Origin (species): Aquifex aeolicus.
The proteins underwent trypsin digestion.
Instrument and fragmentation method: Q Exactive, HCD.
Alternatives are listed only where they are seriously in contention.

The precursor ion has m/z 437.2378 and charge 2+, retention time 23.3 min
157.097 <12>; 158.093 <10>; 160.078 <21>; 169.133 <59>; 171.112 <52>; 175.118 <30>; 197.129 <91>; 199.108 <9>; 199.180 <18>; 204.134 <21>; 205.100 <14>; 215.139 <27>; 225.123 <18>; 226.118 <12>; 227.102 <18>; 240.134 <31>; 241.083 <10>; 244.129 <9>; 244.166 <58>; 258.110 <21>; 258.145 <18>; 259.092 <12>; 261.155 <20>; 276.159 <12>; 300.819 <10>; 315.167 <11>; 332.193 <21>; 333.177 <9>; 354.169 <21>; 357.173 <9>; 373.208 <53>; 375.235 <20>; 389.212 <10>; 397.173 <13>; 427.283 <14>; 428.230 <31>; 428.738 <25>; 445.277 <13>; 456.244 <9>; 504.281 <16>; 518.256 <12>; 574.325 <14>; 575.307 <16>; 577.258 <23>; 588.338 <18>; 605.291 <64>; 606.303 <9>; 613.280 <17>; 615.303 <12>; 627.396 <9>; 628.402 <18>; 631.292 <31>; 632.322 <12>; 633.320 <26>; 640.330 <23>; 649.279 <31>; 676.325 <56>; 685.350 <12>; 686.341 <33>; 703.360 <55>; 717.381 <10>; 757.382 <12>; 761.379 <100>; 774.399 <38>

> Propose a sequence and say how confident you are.
* VAEEIANK	very strong

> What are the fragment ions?
703.36 = y(6)+; 171.11 = b(2)+; 774.40 = y(7)+; 686.34 = y(6)-NH3+; 428.23 = parent-H2O++; 332.19 = y(3)+; 261.16 = y(2)+; 574.33 = y(5)+; 445.28 = y(4)+; 685.35 = y(6)-H2O+; 315.17 = y(3)-NH3+; 244.13 = y(2)-NH3+

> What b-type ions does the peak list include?
b2.

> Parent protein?
3-oxoacyl-[acyl-carrier-protein] reductase FabG (fabG, O67610), residues 47 to 54.

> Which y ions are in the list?
y2, y3, y4, y5, y6 and y7.

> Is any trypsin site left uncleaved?
None present.